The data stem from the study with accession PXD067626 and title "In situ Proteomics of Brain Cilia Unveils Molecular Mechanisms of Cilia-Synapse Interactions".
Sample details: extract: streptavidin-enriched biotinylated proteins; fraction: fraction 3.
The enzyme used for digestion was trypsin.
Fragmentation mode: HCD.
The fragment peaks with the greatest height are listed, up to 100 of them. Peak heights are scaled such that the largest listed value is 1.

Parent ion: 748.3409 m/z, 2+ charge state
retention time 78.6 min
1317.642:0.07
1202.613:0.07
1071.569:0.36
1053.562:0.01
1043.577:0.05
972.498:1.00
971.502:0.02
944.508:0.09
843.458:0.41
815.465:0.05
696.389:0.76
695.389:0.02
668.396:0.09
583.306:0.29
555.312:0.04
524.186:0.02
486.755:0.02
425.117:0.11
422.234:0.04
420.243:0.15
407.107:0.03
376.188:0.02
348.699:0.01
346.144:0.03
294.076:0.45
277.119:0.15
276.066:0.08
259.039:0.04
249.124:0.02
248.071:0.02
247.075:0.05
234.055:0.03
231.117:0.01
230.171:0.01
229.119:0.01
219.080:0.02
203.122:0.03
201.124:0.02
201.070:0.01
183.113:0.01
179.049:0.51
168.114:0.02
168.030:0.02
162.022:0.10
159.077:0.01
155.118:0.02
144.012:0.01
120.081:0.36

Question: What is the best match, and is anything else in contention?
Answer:
1) [TMTpro]-DYIFEVMDC[Carbamidomethyl] - firm

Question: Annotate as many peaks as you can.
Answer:
immonium F 120.081
y1 179.049
int EV-CO 201.124
int VM-CO 203.122
int MD-CO 219.080
int EV 229.119
int VM 231.117
int MD 247.075
int FE-CO 249.124
y2-H2O 276.066
int FE 277.119
y2 294.076
int VMD 346.144
int FEV 376.188
y3-H2O 407.107
b1 420.243
y3 425.117
y4 524.186
a2 555.312
b2 583.306
a3 668.396
b3 696.389
a4 815.465
b4 843.458
a5 944.508
b5 972.498
a6 1043.577
b6-H2O 1053.562
b6 1071.569
b7 1202.613
b8 1317.642

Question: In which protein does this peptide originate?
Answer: Synapsin-2 (Syn2, Q64332), residues 383 to 391.